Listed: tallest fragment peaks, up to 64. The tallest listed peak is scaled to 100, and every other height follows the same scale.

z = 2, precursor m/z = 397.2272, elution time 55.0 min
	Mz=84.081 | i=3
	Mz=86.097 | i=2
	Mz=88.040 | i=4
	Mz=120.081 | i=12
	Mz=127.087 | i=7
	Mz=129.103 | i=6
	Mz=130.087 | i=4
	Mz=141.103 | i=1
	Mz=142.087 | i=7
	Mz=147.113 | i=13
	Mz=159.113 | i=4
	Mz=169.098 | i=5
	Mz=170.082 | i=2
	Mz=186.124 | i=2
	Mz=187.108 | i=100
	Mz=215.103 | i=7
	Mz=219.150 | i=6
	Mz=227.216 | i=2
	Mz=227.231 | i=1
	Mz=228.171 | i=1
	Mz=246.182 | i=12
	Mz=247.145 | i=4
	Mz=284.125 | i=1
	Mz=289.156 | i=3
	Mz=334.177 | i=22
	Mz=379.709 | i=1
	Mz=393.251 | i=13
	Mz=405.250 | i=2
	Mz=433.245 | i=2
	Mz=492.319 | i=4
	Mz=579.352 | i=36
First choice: N(+0.98)VSVFVK, very strong
Molecular formula: C37H60N8O11; Precursor error: +2.1 ppm; Matched intensity: 86%; Bonds covered: 5 of 6; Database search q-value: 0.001; From protein: Elongation factor 1-alpha (eef1a1l3, Q7ZWA1); Location: 198-204; Measured neutral mass: 792.440 Da; Order not fixed by the main ion series: N1-V2
Fragment ions: 84.081 immonium K-17, 88.040 a1, 120.081 immonium F, 129.103 y1-18, 130.087 y1-17, 147.113 y1, 187.108 a2, 215.103 b2, 219.150 VF-28 internal, 228.171 y2-18, 246.182 y2, 247.145 VF internal, 284.125 b3-18, 334.177 SVF internal, 393.251 y3, 433.245 VSVF internal, 492.319 y4, 579.352 y5

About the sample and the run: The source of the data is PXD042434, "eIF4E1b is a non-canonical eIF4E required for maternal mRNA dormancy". The sample is from Danio rerio. The digestion used trypsin. MS2 fragmentation method: HCD.